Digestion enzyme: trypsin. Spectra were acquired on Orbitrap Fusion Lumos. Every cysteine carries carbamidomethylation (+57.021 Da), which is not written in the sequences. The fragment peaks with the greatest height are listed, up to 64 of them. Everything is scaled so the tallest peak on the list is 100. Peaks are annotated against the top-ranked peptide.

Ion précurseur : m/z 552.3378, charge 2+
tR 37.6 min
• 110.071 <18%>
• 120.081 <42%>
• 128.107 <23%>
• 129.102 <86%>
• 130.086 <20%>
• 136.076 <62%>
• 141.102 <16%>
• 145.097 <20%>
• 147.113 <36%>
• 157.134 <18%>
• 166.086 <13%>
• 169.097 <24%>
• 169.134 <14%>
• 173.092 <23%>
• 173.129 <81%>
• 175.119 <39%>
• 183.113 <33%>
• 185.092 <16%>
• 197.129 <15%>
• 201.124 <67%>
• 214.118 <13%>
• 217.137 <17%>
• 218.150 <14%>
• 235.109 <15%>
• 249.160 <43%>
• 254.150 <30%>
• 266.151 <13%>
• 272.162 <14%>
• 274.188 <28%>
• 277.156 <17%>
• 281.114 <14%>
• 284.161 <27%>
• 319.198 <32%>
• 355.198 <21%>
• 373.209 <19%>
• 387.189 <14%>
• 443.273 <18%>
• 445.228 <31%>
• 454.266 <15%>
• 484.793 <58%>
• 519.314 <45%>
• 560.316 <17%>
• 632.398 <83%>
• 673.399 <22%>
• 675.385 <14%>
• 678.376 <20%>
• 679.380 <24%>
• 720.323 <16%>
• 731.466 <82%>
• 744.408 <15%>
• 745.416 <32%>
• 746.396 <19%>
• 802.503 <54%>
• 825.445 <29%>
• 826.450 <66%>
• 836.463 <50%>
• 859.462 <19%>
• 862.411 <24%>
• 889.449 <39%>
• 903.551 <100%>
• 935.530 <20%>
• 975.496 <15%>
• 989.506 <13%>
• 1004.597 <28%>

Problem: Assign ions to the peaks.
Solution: 147.113 -> y1, 218.150 -> y2, 319.198 -> y3, 519.314 -> y5, 632.398 -> y6, 731.466 -> y7, 802.503 -> y8, 903.551 -> y9, 1004.597 -> y10, 201.124 -> b2, 373.209 -> b4, 129.102 -> y1-H2O, 130.086 -> y1-NH3, 443.273 -> y9-H2O(2+), 183.113 -> b2-H2O, 284.161 -> b3-H2O, 355.198 -> b4-H2O, 454.266 -> b5-H2O, 173.129 -> a2, 254.150 -> internal-TAV-H2O, 272.162 -> internal-TAV

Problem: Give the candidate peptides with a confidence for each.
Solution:
#1 VTTAVLSITAK, near certain, 99%